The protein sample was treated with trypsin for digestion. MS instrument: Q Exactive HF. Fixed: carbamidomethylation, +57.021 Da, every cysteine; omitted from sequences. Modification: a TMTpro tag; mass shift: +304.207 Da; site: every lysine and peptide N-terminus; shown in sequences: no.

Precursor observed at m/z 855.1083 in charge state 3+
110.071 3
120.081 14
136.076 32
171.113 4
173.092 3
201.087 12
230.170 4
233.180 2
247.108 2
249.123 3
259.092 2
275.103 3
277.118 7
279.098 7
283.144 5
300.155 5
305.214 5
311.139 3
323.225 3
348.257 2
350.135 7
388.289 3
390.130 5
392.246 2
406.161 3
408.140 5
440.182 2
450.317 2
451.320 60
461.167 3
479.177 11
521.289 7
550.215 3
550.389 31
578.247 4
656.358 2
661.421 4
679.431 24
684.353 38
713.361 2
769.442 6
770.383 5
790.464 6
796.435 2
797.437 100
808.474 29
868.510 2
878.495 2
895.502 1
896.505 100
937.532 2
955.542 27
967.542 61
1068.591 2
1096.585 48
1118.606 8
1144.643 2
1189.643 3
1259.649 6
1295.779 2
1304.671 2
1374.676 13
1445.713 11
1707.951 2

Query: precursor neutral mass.
2562.303 Da, from (m/z − 1.00728) × 3.

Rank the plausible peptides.
SEYIVAEYDAYFEEVK 99%

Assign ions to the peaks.
797.437 is b4, 896.505 is b5, 967.542 is b6, 451.320 is y1, 1096.585 is b7, 684.353 is b3, 136.076 is imm(Y), 550.389 is y2, 808.474 is y4, 955.542 is y5, 679.431 is y3, 120.081 is imm(F), 1374.676 is b9, 201.087 is int AE, 1445.713 is b10, 479.177 is int AEYD, 1118.606 is y6, 279.098 is int YD, 277.118 is int FE, 350.135 is int YDA, 521.289 is b2, 790.464 is y4-H2O, 1259.649 is b8, 769.442 is a4, 305.214 is tag ion, 300.155 is int VAE, 283.144 is int YF-CO, 390.130 is int EYD-H2O, 408.140 is int EYD, 661.421 is y3-H2O, 171.113 is int VA, 406.161 is int FEE, 249.123 is int FE-CO, 1189.643 is y7, 311.139 is int YF, 173.092 is int AE-CO, 259.092 is int EE, 656.358 is a3, 1304.671 is y8, 868.510 is a5, 1068.591 is a7, 392.246 is b1, 937.532 is y5-H2O, 440.182 is int YFE, 878.495 is b5-H2O

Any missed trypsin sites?
None.

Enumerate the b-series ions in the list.
b1, b2, b3, b4, b5, b6, b7, b8, b9 and b10.